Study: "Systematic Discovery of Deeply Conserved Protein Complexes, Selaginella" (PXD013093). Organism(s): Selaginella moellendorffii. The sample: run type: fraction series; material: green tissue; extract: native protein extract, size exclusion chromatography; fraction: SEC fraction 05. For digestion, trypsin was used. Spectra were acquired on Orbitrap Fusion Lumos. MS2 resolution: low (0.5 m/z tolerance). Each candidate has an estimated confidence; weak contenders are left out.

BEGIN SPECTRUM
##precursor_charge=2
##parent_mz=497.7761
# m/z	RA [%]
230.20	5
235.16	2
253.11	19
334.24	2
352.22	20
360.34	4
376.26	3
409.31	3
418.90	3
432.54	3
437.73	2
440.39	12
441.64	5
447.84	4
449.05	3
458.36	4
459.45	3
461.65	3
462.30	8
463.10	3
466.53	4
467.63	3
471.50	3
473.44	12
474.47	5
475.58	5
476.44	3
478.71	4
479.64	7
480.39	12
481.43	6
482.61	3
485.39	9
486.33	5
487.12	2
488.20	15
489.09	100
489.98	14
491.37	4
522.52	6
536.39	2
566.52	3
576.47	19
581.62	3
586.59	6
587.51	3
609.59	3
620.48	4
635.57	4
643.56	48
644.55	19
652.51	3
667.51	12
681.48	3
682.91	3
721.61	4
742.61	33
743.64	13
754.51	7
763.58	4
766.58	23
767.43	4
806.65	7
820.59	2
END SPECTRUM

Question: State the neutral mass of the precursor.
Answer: The m/z less the proton mass (1.00728), all multiplied by 2, is 993.538 Da.

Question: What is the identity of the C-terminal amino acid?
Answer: R, that is, arginine.

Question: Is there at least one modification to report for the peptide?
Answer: Modifications to report: none.

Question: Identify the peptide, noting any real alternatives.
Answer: DHVGLLQGR 0.99

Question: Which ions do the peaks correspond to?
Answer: b2-H2O (235.16) | b2 (253.11) | b3-H2O (334.24) | b3 (352.22) | y3 (360.34) | b4 (409.31) | y8²⁺ (440.39) | y4 (473.44) | y4 isotope (474.47) | parent-H2O²⁺ (489.09) | b5 (522.52) | y5 (586.59) | b6 (635.57) | y6 (643.56) | y6 isotope (644.55) | y7 (742.61) | y7 isotope (743.64) | b7 (763.58) | b8 (820.59)

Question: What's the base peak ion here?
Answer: The annotation at m/z 489.09 is parent-H2O²⁺, which stands for the whole peptide after loss of water.

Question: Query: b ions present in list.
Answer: b2, b3, b4, b5, b6, b7 and b8.